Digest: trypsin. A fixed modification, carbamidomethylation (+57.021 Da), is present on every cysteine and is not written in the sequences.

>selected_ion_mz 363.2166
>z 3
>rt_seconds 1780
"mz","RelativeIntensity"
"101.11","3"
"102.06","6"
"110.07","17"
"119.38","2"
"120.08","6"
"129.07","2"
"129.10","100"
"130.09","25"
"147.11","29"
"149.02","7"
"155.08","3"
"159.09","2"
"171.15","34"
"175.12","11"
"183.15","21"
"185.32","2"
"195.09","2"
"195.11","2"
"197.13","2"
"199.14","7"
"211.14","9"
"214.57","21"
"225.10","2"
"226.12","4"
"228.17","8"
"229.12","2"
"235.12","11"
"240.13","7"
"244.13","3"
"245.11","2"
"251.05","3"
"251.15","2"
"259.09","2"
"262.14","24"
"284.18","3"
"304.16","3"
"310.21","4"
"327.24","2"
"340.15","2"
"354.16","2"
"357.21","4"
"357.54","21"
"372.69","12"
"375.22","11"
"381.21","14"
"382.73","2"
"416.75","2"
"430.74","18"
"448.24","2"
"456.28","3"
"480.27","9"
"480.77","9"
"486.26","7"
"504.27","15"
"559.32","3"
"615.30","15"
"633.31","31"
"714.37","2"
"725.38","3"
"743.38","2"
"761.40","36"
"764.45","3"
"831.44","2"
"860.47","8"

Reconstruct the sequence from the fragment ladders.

The precursor ion at m/z 363.2166 carries charge 3+, so its neutral mass is 1086.628 Da.

For the y series, read from the C-terminus and start from water plus a proton (19.018):
y1 147.11: +128.09 = K
y2 262.14: +115.03 = D
y3 375.22: +113.08 = L/I
y4 504.27: +129.05 = E
y5 633.31: +129.04 = E
y6 761.40: +128.09 = K
y7 860.47: +99.07 = V
Last y -> MH+ (whole peptide): 227.17 = perhaps K + V (order unknown)

Reading the b ions from the N-terminus, with a proton (1.007) as the start:
b2 228.17: +227.16 = perhaps K + V (order unknown)
b3 327.24: +99.07 = V

What the steps support is [227.16]VKEELDK; they leave the rest open. Each L may be isoleucine.

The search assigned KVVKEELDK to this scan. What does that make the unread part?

KV weighs 227.163, for the gap of 227.16.
Peptide mass: 1086.628 Da (calculated).

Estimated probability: 0.99
Interpreted peaks: {"101.11": "a1", "102.06": "immonium E", "129.10": "y1-H2O", "130.09": "y1-NH3", "147.11": "y1", "171.15": "int VV-CO", "199.14": "int VV", "211.14": "b2-NH3", "228.17": "b2", "229.12": "int LD", "244.13": "y2-H2O", "245.11": "y2-NH3", "259.09": "int EE", "262.14": "y2", "284.18": "b5-NH3(2+)", "310.21": "b3-NH3", "327.24": "b3", "357.21": "b6(2+)", "357.54": "precursor-NH3(3+)", "372.69": "y6-NH3(2+)", "375.22": "y3", "381.21": "y6(2+)", "430.74": "y7(2+)", "456.28": "int VVKE", "480.27": "y8(2+)", "480.77": "y8(2+)+i", "486.26": "y4-H2O", "504.27": "y4", "615.30": "y5-H2O", "633.31": "y5", "761.40": "y6", "860.47": "y7"}